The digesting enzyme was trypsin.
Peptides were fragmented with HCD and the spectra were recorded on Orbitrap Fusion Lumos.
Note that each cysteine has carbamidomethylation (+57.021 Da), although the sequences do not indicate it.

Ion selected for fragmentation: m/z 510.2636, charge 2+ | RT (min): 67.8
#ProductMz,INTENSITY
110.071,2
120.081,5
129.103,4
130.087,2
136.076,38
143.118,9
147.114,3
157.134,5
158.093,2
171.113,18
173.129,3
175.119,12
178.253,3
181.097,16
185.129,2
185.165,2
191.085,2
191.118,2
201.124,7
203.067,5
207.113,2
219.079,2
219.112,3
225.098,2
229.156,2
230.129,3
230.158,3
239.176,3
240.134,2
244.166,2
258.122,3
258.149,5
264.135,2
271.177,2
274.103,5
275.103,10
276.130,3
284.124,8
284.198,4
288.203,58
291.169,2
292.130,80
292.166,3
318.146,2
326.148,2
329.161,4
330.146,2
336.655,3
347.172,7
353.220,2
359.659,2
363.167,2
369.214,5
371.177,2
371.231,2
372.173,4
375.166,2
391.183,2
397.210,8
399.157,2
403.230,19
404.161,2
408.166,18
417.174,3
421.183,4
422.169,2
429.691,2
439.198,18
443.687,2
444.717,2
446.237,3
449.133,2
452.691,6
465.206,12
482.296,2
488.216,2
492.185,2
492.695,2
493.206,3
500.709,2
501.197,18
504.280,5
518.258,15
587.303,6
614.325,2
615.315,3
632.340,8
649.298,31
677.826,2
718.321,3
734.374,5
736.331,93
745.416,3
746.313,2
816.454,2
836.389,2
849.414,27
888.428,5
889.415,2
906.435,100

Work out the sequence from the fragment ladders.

From precursor m/z 510.2636 and charge 2+, the neutral mass comes to 1018.513 Da.

y series, reading in from the C-terminus, initial value water plus a proton (19.018):
y1 175.119: +156.101 = R
y2 288.203: +113.084 = L/I
y3 403.230: +115.027 = D
y4 518.258: +115.028 = D
y5 649.298: +131.040 = M
y6 736.331: +87.033 = S
y7 849.414: +113.083 = L/I
y8 906.435: +57.021 = G
Gap from the last y ion to MH+: 113.08 = L/I

Reading the b ions from the N-terminus, with a proton (1.007) as the start:
b2 171.113: +170.106 = possibly A + V, or G + L/I (order not shown)
b3 284.198: +113.085 = L/I
b4 371.231: +87.033 = S

The peptide assignment is IGLSMDDLR, for which the calculated mass is 1018.512 Da. The steps do not tell L from I, so the letters chosen there are not shown by the ladders.

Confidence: 0.99
Assignments:
143.12 → a2
158.09 → y1-NH3
171.11 → b2
173.13 → internal LS-CO
175.12 → y1
191.09 → internal SM-CO
201.12 → internal LS
219.08 → internal SM
271.18 → y2-NH3
284.20 → b3
288.20 → y2
353.22 → b4-H2O
359.66 → y6-H2O^2+
371.23 → b4
403.23 → y3
444.72 → y8-H2O^2+
449.13 → internal SMDD
518.26 → y4
649.30 → y5
718.32 → y6-H2O
736.33 → y6
849.41 → y7
888.43 → y8-H2O
889.42 → y8-NH3
906.44 → y8